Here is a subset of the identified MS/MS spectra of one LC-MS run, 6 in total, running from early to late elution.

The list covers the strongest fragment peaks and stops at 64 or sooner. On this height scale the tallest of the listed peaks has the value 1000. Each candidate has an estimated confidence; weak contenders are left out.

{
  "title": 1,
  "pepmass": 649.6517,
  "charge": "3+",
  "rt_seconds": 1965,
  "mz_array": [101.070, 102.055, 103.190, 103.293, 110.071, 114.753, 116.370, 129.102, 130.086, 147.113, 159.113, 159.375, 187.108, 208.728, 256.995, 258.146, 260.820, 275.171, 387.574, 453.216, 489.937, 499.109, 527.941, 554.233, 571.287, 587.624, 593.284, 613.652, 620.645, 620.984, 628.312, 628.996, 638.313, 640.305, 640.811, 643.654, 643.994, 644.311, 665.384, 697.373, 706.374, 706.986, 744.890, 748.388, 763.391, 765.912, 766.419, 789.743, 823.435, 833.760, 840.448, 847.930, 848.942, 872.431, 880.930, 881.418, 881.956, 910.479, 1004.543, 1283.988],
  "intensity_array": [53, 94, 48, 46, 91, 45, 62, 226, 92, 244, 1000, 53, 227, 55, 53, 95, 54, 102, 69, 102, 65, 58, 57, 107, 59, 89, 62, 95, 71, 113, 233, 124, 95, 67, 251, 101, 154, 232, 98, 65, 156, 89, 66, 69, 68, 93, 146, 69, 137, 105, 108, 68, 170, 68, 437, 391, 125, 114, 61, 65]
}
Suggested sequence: SVDDHIVRFDNLM(+15.99)NQK - high, 90%
Intensity explained: 46%; Species: Homo sapiens
Peak assignments: 147.113 (y1); 275.171 (y2); 763.391 (y6); 697.373 (y11++); 880.930 (y14++); 587.624 (y14+++); 620.645 (y15+++); 187.108 (b2); 129.102 (y1-H2O); 130.086 (y1-NH3); 258.146 (y2-NH3); 640.811 (b11-H2O++); 159.113 (a2); 643.654 (p-H2O+++); 101.070 (immonium Q); 110.071 (immonium H); 620.984 (y15+++ 13C); 643.994 (p-H2O+++ 13C)

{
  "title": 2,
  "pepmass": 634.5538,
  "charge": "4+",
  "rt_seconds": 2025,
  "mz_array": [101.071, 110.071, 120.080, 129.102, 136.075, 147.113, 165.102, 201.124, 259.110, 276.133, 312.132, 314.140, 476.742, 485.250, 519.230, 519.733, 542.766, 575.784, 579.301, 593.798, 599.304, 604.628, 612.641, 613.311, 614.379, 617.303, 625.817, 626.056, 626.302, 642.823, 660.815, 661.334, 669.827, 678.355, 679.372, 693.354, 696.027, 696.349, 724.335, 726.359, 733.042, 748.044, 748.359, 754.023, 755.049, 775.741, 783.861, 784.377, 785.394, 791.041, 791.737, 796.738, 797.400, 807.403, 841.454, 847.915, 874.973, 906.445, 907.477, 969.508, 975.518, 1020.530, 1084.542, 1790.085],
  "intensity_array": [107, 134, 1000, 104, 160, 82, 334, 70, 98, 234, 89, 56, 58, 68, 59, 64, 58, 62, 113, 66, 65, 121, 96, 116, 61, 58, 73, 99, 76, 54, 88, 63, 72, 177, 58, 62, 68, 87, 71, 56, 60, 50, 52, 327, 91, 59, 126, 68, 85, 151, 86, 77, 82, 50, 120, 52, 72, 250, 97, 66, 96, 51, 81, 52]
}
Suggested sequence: FQSSHHPTDITSLDQYVERM(+15.99)K - very high, 99%
Intensity explained: 61%; Species: Homo sapiens
Peak assignments: 147.113 (y1); 579.301 (y4); 678.355 (y5); 969.508 (y7); 485.250 (y7++); 542.766 (y8++); 599.304 (y9++); 642.823 (y10++); 693.354 (y11++); 807.403 (y13++); 906.445 (y15++); 604.628 (y15+++); 754.023 (y19+++); 276.133 (b2); 724.335 (b6); 519.230 (b9++); 626.302 (b11++); 726.359 (b13++); 783.861 (b14++); 847.915 (b15++); 129.102 (y1-H2O); 661.334 (y5-NH3); 476.742 (y7-NH3++); 259.110 (b2-NH3); 660.815 (b12-H2O++); 201.124 (int(SL)); 312.132 (int(SSH)); 314.140 (int(PTD)); 101.071 (immonium Q); 110.071 (immonium H); 120.080 (immonium F); 136.075 (immonium Y); 519.733 (b9++ 13C)

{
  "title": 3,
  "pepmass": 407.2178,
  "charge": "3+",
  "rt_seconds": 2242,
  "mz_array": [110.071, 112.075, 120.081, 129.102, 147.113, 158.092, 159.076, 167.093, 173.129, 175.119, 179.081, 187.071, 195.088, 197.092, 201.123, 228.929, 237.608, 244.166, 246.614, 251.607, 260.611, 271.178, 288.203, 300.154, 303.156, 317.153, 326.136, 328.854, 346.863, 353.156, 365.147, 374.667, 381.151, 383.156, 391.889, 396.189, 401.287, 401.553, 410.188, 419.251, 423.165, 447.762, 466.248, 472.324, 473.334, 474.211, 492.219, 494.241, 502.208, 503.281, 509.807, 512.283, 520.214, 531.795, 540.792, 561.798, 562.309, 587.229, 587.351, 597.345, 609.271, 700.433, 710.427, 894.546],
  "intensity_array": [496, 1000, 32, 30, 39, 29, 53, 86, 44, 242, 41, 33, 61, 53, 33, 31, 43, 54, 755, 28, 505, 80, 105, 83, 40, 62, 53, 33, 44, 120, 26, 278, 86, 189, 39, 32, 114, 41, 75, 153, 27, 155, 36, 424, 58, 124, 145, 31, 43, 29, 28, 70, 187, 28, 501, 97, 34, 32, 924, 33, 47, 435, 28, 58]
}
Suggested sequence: (+42.01)-PGEGHLDALLR - very high, 99%
Intensity explained: 77%; Species: Homo sapiens
Peak assignments: 175.119 (y1); 288.203 (y2); 401.287 (y3); 472.324 (y4); 587.351 (y5); 700.433 (y6); 419.251 (y7++); 447.762 (y8++); 512.283 (y9++); 540.792 (y10++); 197.092 (b2); 326.136 (b3); 383.156 (b4); 520.214 (b5); 260.611 (b5++); 317.153 (b6++); 374.667 (b7++); 410.188 (b8++); 158.092 (y1-NH3); 271.178 (y2-NH3); 503.281 (y9-H2O++); 179.081 (b2-H2O); 365.147 (b4-H2O); 502.208 (b5-H2O); 251.607 (b5-H2O++); 112.075 (a1); 492.219 (a5); 159.076 (int(GE-CO)); 167.093 (int(GH-CO)); 187.071 (int(GE)); 195.088 (int(GH)); 300.154 (int(LDA)); 381.151 (int(GEGH)); 110.071 (immonium H)

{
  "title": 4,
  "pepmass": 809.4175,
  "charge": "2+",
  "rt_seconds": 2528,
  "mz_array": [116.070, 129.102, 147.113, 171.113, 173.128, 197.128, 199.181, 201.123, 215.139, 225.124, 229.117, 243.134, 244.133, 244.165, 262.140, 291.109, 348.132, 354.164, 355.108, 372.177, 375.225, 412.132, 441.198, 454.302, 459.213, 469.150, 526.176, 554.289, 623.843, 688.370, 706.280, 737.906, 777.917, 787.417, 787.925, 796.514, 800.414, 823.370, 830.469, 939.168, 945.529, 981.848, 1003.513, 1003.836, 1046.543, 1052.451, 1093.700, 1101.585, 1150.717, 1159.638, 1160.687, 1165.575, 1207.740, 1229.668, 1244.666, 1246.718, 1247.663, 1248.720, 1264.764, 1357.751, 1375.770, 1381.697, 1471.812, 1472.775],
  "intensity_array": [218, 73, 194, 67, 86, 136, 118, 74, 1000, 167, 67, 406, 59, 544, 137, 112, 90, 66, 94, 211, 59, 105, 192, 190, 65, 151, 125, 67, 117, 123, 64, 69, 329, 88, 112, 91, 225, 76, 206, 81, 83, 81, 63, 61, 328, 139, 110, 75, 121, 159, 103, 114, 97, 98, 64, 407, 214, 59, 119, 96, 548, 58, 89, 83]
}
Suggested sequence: (+42.01)-TVESITDIRADIDK - very high, 99%
Intensity explained: 44%; Species: Homo sapiens
Peak assignments: 147.113 (y1); 262.140 (y2); 375.225 (y3); 830.469 (y7); 1046.543 (y9); 1159.638 (y10); 623.843 (y11++); 688.370 (y12++); 737.906 (y13++); 243.134 (b2); 372.177 (b3); 459.213 (b4); 129.102 (y1-H2O); 244.133 (y2-H2O); 225.124 (b2-H2O); 354.164 (b3-H2O); 441.198 (b4-H2O); 554.289 (b5-H2O); 116.070 (a1); 215.139 (a2); 800.414 (p-H2O++); 173.128 (int(SI-CO)); 201.123 (int(SI)); 229.117 (int(VE))

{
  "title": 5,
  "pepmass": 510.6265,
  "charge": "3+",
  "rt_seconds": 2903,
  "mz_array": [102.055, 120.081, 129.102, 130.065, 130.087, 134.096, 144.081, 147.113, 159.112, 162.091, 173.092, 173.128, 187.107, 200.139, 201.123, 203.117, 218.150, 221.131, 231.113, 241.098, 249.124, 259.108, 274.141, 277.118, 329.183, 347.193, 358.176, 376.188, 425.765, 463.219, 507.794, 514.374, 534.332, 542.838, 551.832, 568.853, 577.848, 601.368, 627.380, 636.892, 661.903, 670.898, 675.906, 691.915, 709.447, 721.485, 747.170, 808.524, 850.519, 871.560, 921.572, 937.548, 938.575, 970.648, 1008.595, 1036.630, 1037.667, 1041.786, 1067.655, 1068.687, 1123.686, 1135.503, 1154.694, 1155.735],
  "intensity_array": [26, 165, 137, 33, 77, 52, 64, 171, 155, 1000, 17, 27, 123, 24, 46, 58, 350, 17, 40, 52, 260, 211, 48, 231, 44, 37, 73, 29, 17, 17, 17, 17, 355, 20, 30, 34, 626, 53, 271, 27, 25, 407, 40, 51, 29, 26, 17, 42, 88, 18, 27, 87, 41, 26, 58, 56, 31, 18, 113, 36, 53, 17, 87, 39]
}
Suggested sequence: (+42.01)-FSVSPVVRVAVEAK - very high, 99%
Intensity explained: 78%; Species: Homo sapiens
Peak assignments: 147.113 (y1); 218.150 (y2); 347.193 (y3); 1067.655 (y10); 534.332 (y10++); 1154.694 (y11); 577.848 (y11++); 627.380 (y12++); 670.898 (y13++); 277.118 (b2); 376.188 (b3); 463.219 (b4); 129.102 (y1-H2O); 130.087 (y1-NH3); 200.139 (y2-H2O); 201.123 (y2-NH3); 329.183 (y3-H2O); 259.108 (b2-H2O); 358.176 (b3-H2O); 162.091 (a1); 249.124 (a2); 159.112 (int(SV-CO)); 187.107 (int(SV)); 274.141 (int(SVS)); 102.055 (immonium E); 120.081 (immonium F)

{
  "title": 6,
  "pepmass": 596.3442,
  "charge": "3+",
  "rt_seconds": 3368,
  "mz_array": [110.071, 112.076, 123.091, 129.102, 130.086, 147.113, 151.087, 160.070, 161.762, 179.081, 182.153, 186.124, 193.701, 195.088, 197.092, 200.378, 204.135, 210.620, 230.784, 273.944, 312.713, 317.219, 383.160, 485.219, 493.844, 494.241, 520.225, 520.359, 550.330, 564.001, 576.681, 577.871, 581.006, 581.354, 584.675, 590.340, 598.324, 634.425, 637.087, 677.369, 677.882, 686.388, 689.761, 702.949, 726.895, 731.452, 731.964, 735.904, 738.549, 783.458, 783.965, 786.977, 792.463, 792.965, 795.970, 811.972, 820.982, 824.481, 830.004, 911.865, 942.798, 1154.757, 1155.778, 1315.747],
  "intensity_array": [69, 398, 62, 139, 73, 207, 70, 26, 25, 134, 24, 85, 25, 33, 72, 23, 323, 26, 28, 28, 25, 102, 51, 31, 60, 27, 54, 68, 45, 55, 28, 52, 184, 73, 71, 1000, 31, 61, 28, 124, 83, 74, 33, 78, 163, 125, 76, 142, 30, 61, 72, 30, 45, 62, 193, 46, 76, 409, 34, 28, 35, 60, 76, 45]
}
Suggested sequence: (+42.01)-PGEGHLDALLRGLVLGK - very high, 99%
Intensity explained: 71%; Species: Homo sapiens
Peak assignments: 147.113 (y1); 204.135 (y2); 317.219 (y3); 520.359 (y10++); 577.871 (y11++); 702.949 (y13++); 731.452 (y14++); 795.970 (y15++); 824.481 (y16++); 197.092 (b2); 383.160 (b4); 520.225 (b5); 735.904 (b14++); 792.463 (b15++); 129.102 (y1-H2O); 130.086 (y1-NH3); 186.124 (y2-H2O); 786.977 (y15-H2O++); 179.081 (b2-H2O); 677.369 (b13-H2O++); 726.895 (b14-H2O++); 783.458 (b15-H2O++); 112.076 (a1); 590.340 (p-H2O+++); 195.088 (int(GH)); 110.071 (immonium H); 783.965 (b15-H2O++ 13C); 792.965 (b15++ 13C)

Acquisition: Material from Homo sapiens was analysed. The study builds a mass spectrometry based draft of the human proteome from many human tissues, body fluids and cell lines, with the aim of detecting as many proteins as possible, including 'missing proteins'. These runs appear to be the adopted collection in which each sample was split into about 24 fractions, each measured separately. Digestion: trypsin. Fragmentation type: HCD.